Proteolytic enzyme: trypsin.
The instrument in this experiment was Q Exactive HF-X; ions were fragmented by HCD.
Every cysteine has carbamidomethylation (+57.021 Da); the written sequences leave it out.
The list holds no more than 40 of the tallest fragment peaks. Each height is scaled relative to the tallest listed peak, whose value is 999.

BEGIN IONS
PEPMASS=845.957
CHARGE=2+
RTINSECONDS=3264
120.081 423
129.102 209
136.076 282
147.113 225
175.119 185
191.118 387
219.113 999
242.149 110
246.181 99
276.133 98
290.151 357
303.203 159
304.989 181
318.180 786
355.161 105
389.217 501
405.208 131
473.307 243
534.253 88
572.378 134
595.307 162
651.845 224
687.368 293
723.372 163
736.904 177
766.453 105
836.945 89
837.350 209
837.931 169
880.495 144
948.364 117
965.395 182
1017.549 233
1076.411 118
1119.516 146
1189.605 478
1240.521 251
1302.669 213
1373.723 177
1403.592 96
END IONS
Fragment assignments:
  147.11 y1
  246.18 y2
  303.20 y3
  473.31 y5
  572.38 y6
  766.45 y8
  880.50 y9
  1017.55 y10
  1189.61 y12
  595.31 y12++
  1302.67 y13
  651.85 y13++
  1373.72 y14
  687.37 y14++
  736.90 y15++
  219.11 b2
  318.18 b3
  389.22 b4
  1119.52 b11
  723.37 b15++
  129.10 y1-H2O
  191.12 a2
  836.95 p-H2O++
  242.15 int(AIG)
  120.08 immonium F
Candidates, best first:
- AFVAIGDHNGHVGLGVK	very strong, 99%
Modifications: none | Monoisotopic mass: 1689.8951 Da | Share of listed intensity explained: 73% | Neutral mass: 1689.899 Da | Order not shown by the fragments: A1-F2, G6-D7, G10-H11, G13-L14
Probable second peptide in the scan: FAAYFQQGDMESNGK, 2+, precursor 846.87. Ions: b3 290.15, y4 405.21, y5 534.25, y9 965.40, y11 1240.52, y12 1403.59